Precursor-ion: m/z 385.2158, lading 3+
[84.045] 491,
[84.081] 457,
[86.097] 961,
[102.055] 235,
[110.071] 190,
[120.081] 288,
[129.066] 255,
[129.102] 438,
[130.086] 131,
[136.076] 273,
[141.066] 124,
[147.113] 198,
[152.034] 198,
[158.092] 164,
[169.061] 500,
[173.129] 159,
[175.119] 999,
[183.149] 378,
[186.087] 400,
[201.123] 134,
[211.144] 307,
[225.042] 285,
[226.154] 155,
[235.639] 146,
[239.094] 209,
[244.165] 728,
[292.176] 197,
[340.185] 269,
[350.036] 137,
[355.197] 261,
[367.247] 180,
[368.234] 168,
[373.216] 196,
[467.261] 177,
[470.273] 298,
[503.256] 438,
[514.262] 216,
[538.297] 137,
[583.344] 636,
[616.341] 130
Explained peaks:
84.05 → immonium E-H2O
86.10 → immonium L/I
102.06 → immonium E
158.09 → y1-NH3
175.12 → y1
183.15 → a2
211.14 → b2
467.26 → b4
503.26 → y4
538.30 → b5
616.34 → y5
What it could be: {"PIQQALAQER": "very high, 99%"}
Chemical formula: C49H84N16O16
Precursor error: +0.4 ppm
Share of listed intensity explained: 36%
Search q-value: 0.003
Neutral mass: 1152.626 Da

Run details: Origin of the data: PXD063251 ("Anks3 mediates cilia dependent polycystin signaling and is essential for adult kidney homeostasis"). Source organism: Mus musculus. Sample conditions: strain: Pkd1 flox/flox; Pax8rtTA; TetOCre; material: primary kidney cell culture; extract: anti-Anks3 immunoprecipitate, 75 kDa gel band. The enzyme used for digestion was trypsin. What were the spectra measured on? Q Exactive Plus.